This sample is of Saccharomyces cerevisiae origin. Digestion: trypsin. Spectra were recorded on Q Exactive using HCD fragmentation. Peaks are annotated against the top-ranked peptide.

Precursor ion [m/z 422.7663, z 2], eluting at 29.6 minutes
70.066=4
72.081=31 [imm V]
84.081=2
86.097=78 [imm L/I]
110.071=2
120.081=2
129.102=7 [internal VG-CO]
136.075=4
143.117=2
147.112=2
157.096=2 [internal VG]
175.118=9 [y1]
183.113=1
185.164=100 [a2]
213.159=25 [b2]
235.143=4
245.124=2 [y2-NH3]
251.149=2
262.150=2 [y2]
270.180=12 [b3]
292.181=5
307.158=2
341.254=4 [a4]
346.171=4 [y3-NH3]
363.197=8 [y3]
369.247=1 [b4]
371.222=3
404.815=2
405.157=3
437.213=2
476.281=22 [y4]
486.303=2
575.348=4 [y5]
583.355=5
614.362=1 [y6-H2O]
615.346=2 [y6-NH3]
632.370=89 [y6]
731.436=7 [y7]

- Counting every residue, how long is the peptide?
  Number of residues: 8.

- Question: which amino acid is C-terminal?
  R = arginine.

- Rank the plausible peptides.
  LVGVITSR
Probability: 99%